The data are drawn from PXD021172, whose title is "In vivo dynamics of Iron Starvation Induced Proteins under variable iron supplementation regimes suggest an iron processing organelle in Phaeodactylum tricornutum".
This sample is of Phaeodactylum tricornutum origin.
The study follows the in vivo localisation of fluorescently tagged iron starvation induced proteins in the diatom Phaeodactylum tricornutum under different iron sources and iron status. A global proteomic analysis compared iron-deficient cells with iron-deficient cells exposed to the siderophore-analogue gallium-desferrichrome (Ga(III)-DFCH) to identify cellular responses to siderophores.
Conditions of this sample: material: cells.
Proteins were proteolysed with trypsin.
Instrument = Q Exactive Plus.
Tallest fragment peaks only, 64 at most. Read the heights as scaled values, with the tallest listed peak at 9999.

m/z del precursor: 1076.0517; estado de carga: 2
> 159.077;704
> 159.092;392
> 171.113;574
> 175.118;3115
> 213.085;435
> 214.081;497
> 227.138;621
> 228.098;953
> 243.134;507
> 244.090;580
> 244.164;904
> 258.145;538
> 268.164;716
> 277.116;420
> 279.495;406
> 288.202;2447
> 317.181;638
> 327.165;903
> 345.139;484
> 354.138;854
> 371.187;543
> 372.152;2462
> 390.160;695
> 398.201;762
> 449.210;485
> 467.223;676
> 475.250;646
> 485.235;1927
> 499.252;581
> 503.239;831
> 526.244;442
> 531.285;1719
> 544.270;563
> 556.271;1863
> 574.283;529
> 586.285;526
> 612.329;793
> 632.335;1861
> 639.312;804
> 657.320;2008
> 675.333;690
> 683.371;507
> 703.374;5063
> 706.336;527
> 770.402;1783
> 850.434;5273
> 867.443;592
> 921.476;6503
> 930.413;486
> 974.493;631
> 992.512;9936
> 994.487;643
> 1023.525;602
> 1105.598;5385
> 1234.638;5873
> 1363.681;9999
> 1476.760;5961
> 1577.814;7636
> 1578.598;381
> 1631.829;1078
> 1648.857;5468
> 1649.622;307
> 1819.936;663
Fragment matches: y(12) 1363.681, y(9) 992.512, y(14) 1577.814, y(8) 921.476, y(13) 1476.760, y(11) 1234.638, y(15) 1648.857, y(10) 1105.598, y(7) 850.434, y(6) 703.374, y(1) 175.118, b(5)-H2O 372.152, y(2) 288.202, b(8)-H2O 657.320, b(6)-H2O 485.235, b(7)-H2O 556.271, y(5) 632.335, b(9)-H2O 770.402, y(4) 531.285, y(15)-NH3 1631.829, b(3)-H2O 228.098, b(6) 503.239, b(2) 159.077, b(5) 390.160, b(8) 675.333, a(6) 475.250, y(9)-H2O 974.493, y(20)-H2O 2+ 1023.525, NE internal 244.090, GL internal 171.113, SGL internal 258.145, b(7) 574.283, LE internal 243.134, TNE internal 345.139
Likeliest peptide: SASSGLATLEEIAAFATNELR - 99%
Modifications: none | Precursor error: +1.5 ppm | Share of listed intensity explained: 85% | From protein: ABC transporter domain-containing protein (PTTT1_LOCUS16744, A0A8J9X2W3) | Residues: 718-738 | Measured neutral mass: 2150.089 Da | Stretches of unproven order: S1-A2, S3-G5, N18-E19